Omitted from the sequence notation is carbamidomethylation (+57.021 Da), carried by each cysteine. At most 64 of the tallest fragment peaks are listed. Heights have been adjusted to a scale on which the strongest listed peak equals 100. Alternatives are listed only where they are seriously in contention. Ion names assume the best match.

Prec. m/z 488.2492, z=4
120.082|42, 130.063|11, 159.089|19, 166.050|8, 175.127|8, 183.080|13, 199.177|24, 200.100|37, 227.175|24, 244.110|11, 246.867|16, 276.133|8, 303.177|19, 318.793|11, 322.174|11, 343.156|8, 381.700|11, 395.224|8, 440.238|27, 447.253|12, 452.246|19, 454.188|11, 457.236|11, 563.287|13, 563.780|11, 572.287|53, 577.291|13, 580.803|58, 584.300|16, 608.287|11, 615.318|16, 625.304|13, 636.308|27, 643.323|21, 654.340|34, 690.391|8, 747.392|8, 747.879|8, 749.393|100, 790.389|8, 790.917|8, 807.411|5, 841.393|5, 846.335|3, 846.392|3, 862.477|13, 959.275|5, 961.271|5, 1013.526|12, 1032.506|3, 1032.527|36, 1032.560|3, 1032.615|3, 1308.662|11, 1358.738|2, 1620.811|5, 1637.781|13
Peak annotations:
120.082 imm. F
159.089 imm. W
200.100 b2
276.133 internal FQ
303.177 y3
395.224 y7 2+
440.238 y4
452.246 y8 2+
457.236 b5
572.287 y10-NH3 2+
577.291 y5
580.803 y10 2+
584.300 y15 3+
625.304 b6-H2O
643.323 b6
654.340 y11 2+
690.391 y6
790.389 b7
1032.527 y9
1637.781 y14
Call: AQLGSWFQENVLHHGAR
Probability: 99%
Runners-up: none close
Calculated monoisotopic mass: 1948.9656 Da | Precursor error: +1.1 ppm | Backbone bonds with an ion: 12 of 16 | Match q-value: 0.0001 | Order not shown by the fragments: A1-Q2, G4-S5, G15-R17

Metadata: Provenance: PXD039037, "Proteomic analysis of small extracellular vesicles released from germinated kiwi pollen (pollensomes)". Sample organism: Actinidia chinensis. Extracellular vesicles (pollensomes) were isolated from the medium of kiwi pollen germinated in vitro and profiled by proteomics. The aim was to characterise the vesicle proteome and its markers such as ALIX homolog. Experimental condition: material: extracellular vesicles from pollen; treatment: germinated pollen; medium: germination medium (10% sucrose, boric acid, calcium nitrate). Cleaved with trypsin. The mass spectrometer was TripleTOF 6600.